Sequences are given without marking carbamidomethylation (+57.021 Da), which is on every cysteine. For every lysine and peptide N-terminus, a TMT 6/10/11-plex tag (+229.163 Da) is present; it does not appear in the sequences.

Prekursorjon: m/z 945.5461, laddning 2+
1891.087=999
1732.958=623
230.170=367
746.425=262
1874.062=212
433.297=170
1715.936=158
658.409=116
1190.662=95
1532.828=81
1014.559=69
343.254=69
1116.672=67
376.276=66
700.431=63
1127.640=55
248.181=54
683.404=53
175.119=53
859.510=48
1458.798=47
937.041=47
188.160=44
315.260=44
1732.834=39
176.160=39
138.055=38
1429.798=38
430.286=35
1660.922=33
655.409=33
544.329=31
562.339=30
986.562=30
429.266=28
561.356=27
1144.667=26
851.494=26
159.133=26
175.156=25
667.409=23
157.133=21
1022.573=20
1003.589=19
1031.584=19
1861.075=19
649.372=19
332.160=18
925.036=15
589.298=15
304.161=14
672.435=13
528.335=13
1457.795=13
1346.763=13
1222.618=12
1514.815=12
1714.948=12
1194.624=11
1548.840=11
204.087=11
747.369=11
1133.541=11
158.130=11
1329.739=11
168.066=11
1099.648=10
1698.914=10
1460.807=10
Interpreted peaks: y(1) (376.276); y(2) (433.297); y(3) (562.339); y(4) (649.372); y(5) (746.425); y(6) (859.510); y(7) (1022.573); y(9) (1190.662); y(10) (1346.763); y(11) (1460.807); b(1) (343.254); b(2) (430.286); b(3) (544.329); b(4) (700.431); b(7) (1031.584); b(8) (1144.667); b(11) (1457.795); b(12) (1514.815); y(10)-NH3 (1329.739); b(4)-NH3 (683.404); b(6)-NH3 (851.494); b(7)-NH3 (1014.559); b(8)-NH3 (1127.640); a(1) (315.260); a(4) (672.435); a(7) (1003.589); a(8) (1116.672); a(11) (1429.798); p-NH3++ (937.041); int PAY (332.160); cleaved tag (230.170)
Ranked matches:
1. LSNRPAYLPSEGK [confident]
Modified residues: only the fixed ones; Explained intensity: 38%; Cleavages seen: 11 of 12; Neutral mass: 1889.078 Da; Residues the ladder does not order: P5-A6

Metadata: Conditions of this sample: organism: Eulimnogammarus verrucosus; material: whole body; mixed conditions: heat shock (24.6 °C, 24 h), control 6 °C before and after exposition, pooled reference. Digestion was done with trypsin. MS used: Q Exactive. Multiply charged fragments may be listed at their singly charged m/z, since the data were charge-deconvoluted.